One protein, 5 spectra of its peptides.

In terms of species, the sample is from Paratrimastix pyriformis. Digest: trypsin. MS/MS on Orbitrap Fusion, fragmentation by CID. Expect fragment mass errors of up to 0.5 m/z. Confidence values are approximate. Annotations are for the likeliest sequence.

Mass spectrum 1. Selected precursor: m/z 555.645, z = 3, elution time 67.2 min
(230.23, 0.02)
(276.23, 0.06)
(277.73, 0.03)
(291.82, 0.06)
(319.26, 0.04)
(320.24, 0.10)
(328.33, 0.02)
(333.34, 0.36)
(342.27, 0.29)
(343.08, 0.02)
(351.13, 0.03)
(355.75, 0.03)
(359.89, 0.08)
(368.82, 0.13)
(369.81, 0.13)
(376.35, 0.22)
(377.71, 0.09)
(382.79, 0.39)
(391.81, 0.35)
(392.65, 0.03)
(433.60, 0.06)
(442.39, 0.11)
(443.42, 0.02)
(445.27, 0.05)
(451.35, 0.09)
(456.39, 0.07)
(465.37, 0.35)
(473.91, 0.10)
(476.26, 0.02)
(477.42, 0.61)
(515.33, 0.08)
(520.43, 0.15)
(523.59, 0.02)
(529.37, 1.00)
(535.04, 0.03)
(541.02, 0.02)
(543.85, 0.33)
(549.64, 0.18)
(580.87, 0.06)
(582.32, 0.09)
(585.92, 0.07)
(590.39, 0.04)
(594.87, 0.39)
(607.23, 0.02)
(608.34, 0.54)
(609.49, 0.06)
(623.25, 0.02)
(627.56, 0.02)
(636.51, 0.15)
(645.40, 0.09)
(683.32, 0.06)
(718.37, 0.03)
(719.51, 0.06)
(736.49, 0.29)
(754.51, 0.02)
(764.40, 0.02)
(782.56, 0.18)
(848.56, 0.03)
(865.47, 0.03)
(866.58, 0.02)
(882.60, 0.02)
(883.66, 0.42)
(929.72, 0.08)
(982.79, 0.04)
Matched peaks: {"y1+ +K[TMT6plex]": 376.35, "y2+ +T": 477.42, "y3+ +M": 608.34, "y4+ +Q": 736.49, "y4++": 368.82, "y5+ +F": 883.66, "y5++": 442.39, "b2+ +[TMT6plex]-SQ": 445.27, "b3+ +H": 582.32, "b3++": 291.82, "b4+ +T": 683.32, "b4++": 342.27, "b5+ +V": 782.56, "b5++": 391.81, "b6+ +F": 929.72, "b6++": 465.37, "b7++ +Q": 529.37, "b8++ +M": 594.87, "b9++ +T": 645.40, "y3-H2O+": 590.39, "y4-NH3+": 719.51, "b5-H2O++": 382.79, "b6-H2O++": 456.39, "b7-H2O++": 520.43, "b8-H2O++": 585.92, "b9-H2O++": 636.51, "prec-H2O+++": 549.64, "y3+ iso1": 609.49}
Suggested sequence: [TMT6plex]-SQHTVFQMTK[TMT6plex]
Confidence: 99%

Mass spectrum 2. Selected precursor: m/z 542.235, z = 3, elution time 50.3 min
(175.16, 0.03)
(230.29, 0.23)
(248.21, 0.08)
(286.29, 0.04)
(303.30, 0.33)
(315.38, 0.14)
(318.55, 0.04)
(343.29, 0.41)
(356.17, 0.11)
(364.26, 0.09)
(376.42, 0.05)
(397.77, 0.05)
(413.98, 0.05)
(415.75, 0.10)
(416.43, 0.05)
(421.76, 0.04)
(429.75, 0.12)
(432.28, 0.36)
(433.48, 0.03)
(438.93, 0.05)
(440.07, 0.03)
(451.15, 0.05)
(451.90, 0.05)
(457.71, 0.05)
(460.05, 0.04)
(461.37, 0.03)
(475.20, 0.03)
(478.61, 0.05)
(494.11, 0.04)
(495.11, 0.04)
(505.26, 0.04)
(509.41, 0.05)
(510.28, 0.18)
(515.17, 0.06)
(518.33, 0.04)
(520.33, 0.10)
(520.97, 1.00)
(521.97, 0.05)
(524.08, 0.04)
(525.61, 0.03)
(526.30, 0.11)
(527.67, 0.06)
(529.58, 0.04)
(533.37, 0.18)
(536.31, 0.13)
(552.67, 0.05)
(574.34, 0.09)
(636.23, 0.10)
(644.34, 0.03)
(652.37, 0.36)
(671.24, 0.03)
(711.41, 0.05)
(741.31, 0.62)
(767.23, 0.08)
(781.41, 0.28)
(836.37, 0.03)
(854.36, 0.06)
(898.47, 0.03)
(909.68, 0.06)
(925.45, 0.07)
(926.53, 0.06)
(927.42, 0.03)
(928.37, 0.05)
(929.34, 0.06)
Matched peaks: {"y1+ +R": 175.16, "y4+ +EC[Carbamidomethyl]G": 520.97, "y5+ +D": 636.23, "y5++": 318.55, "y6+ +M": 767.23, "y7++ +M[Oxidation]": 457.71, "y8++ +H": 526.30, "b2+ +[TMT6plex]-NM": 475.20, "b3+ +V": 574.34, "b4+ +H": 711.41, "b4++": 356.17, "b5++ +M[Oxidation]": 429.75, "prec-H2O+++": 536.31, "y4+ iso1": 521.97}
Suggested sequence: [TMT6plex]-NMVHM[Oxidation]MDEC[Carbamidomethyl]GR
Confidence: 95%

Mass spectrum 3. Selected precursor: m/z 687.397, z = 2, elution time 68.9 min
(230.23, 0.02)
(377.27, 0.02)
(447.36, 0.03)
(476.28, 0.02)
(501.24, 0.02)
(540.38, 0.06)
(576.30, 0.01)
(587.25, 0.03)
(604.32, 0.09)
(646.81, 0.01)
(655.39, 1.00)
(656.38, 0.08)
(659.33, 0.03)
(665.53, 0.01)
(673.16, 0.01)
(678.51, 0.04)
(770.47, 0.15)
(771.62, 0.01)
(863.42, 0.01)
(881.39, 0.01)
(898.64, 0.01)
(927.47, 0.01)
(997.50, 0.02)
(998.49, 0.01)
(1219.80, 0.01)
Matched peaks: {"y2+ +AK[TMT6plex]": 447.36, "y5+ +PPE": 770.47, "y7+ +VQ": 997.50, "b1+ +[TMT6plex]-M[Oxidation]": 377.27, "b2+ +V": 476.28, "b3+ +Q": 604.32, "b6+ +PPE": 927.47, "y4-H2O+": 655.39, "b3-NH3+": 587.25, "prec-H2O++": 678.51, "y5+ iso1": 771.62}
Suggested sequence: [TMT6plex]-M[Oxidation]VQPPEAK[TMT6plex]
Confidence: 99%

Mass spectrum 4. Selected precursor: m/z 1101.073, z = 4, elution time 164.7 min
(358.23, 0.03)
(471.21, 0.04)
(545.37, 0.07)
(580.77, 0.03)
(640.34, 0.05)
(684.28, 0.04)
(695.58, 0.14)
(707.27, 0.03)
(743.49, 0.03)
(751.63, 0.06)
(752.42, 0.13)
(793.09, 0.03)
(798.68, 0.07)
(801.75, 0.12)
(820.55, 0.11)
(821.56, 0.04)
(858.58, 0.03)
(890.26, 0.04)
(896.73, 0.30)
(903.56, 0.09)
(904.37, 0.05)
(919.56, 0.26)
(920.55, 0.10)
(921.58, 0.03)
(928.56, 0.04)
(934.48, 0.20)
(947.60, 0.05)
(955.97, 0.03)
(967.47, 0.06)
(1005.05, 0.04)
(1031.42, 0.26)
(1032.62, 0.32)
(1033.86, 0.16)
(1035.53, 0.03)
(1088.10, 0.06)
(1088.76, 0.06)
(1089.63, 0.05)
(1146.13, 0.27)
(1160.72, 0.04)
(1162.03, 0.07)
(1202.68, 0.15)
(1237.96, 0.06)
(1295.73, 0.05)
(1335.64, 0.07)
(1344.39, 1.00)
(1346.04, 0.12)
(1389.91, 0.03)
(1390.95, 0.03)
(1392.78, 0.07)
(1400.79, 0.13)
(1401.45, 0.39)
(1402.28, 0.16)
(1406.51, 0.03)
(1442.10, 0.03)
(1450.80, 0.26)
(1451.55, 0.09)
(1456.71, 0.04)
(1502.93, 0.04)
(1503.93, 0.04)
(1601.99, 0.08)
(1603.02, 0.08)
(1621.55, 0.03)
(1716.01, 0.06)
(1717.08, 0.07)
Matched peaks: {"y12++": 798.68, "y14++ +PI": 903.56, "y17++ +PAS": 1031.42, "y18++ +N": 1088.10, "y21++ +ALD": 1237.96, "y24++ +NPD": 1400.79, "y24+++": 934.48, "y25+++ +V": 967.47, "y28++ +NDI": 1621.55, "b4+": 707.27, "b5+ +L": 820.55, "b6+ +V": 919.56, "b7+ +I": 1032.62, "b9+ +GA": 1160.72, "b11+ +ND": 1389.91, "b11++": 695.58, "b12+ +I": 1502.93, "b13+ +V": 1601.99, "b13++": 801.75, "b14+ +N": 1716.01, "b5+ iso1": 821.56, "b6+ iso1": 920.55, "b11+ iso1": 1390.95, "b12+ iso1": 1503.93, "b13+ iso1": 1603.02, "b14+ iso1": 1717.08}
Suggested sequence: [TMT6plex]-TDC[Carbamidomethyl]TLVIGANDIVNPDALDNPASPIANMPVIHAWEAK[TMT6plex]
Confidence: 99%

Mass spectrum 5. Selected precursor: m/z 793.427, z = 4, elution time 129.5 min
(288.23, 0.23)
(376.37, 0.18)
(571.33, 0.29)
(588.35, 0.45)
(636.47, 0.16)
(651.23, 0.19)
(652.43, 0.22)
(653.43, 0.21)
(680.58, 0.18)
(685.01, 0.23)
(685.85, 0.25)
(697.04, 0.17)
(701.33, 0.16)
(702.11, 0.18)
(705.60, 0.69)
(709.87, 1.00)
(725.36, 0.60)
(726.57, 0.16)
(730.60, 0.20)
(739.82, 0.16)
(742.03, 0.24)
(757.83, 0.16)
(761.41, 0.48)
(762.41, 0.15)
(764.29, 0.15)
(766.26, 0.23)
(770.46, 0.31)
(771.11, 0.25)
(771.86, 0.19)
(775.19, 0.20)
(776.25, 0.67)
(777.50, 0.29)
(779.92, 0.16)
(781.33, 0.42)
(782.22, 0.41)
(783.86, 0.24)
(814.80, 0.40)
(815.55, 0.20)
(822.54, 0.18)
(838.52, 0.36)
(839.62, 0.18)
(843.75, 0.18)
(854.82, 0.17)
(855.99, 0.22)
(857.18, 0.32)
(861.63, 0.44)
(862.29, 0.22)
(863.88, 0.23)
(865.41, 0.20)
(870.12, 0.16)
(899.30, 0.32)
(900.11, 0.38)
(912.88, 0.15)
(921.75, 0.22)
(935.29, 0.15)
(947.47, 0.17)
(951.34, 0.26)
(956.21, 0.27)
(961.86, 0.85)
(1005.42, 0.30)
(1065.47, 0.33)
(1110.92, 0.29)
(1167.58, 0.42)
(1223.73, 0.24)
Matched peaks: {"y2+ +LR": 288.23, "y5+ +NGE": 588.35, "y6+ +H": 725.36, "y7+ +I": 838.52, "y10++ +C[Carbamidomethyl]C[Carbamidomethyl]I": 636.47, "y13++ +TIG": 771.86, "b6+": 947.47, "b8++ +K[TMT6plex]N": 709.87, "b11++ +PIT": 865.41, "b15++": 1110.92, "b16++ +I": 1167.58, "b17++ +I": 1223.73, "b19+++ +HN": 900.11, "b21+++ +GE": 961.86, "y5-NH3+": 571.33, "y7+ iso1": 839.62}
Suggested sequence: [TMT6plex]-FNVDIEK[TMT6plex]NPITIGC[Carbamidomethyl]C[Carbamidomethyl]IIHNGELR
Confidence: 99%

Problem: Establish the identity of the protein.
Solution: NAD(P) transhydrogenase, mitochondrial (PAPYR_8461, B0F474).

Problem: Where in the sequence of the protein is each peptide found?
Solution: SQHTVFQMTK (357-366), TDCTLVIGANDIVNPDALDNPASPIANMPVIHAWEAK (417-453), NMVHMMDECGR (871-881), FNVDIEKNPITIGCCIIHNGELR (885-907), MVQPPEAK (914-921).

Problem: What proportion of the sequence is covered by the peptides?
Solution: 89/1151 residues (8%).